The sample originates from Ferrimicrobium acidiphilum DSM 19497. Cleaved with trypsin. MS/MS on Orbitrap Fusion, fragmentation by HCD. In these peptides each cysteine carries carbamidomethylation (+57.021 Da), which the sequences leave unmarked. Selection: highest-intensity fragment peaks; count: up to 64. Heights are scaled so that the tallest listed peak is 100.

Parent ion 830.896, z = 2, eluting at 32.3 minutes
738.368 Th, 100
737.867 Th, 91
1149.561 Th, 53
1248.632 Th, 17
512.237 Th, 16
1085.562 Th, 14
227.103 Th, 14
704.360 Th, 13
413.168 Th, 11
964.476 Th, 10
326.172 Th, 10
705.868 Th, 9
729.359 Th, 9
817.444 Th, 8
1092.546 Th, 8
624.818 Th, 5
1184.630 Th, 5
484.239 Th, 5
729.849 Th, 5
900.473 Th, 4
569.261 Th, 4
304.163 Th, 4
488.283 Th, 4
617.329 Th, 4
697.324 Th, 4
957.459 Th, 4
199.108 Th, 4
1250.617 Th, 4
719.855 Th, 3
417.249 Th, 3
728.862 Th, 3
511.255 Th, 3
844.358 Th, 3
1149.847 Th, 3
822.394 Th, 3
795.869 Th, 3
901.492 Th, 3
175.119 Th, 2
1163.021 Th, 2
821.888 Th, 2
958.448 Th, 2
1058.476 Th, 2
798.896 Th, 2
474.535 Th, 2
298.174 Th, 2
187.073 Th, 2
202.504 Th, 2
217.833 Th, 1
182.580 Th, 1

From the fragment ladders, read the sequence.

Neutral mass 1659.777 Da (precursor m/z 830.896, 2+).

y series, C-terminal residue first, counted from water plus a proton (19.018):
y1 175.119: +156.101 = R
y2 304.163: +129.044 = E
y3 417.249: +113.086 = L/I
y4 488.283: +71.034 = A
y5 617.329: +129.046 = E
y6 704.360: +87.031 = S
y7 817.444: +113.084 = L/I
y8 964.476: +147.032 = M(+15.99)
y9 1092.546: +128.070 = Q
y10 1149.561: +57.015 = G
y11 1248.632: +99.071 = V
Last y -> MH+ (whole peptide): 412.15 = an unresolved gap

b ions, from the N-terminus, starting at a proton (1.007):
b? 187.073: +186.066 = possibly W, or A + D, or E + G
b? 413.168: +226.095 = possibly E + P
b? 512.237: +99.069 = V
b? 569.261: +57.024 = G
b? 697.324: +128.063 = Q
b? 844.358: +147.034 = M(+15.99)

These steps get as far as <186.066><226.095>VGQM[+15.9949]LSEALER, leaving the gaps open. Any L could be I.

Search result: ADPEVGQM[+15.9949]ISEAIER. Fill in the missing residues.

186.066 Da is AD, whose residues add up to 186.064.
226.095 Da is PE, whose residues add up to 226.095.
Whole peptide: calculated 1659.777 Da, measured 1659.777.

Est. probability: 99%
Peak identities: 175.12 -> y1+, 187.07 -> b2+, 199.11 -> int PE-CO, 227.10 -> int PE, 304.16 -> y2+, 326.17 -> int PEV, 413.17 -> b4+, 417.25 -> y3+, 484.24 -> a5+, 488.28 -> y4+, 511.26 -> int PEVGQ, 512.24 -> b5+, 569.26 -> b6+, 617.33 -> y5+, 624.82 -> y11++, 697.32 -> b7+, 704.36 -> y6+, 705.87 -> y13-CH4SO++, 728.86 -> y13-H2O++, 729.36 -> y13-NH3++, 737.87 -> y13++, 738.37 -> y13++ M+1, 798.90 -> precursor-CH4SO++, 817.44 -> y7+, 821.89 -> precursor-H2O++, 822.39 -> precursor-NH3++, 844.36 -> b8+, 964.48 -> y8+, 1085.56 -> y10-CH4SO+, 1092.55 -> y9+, 1149.56 -> y10+, 1184.63 -> y11-CH4SO+, 1248.63 -> y11+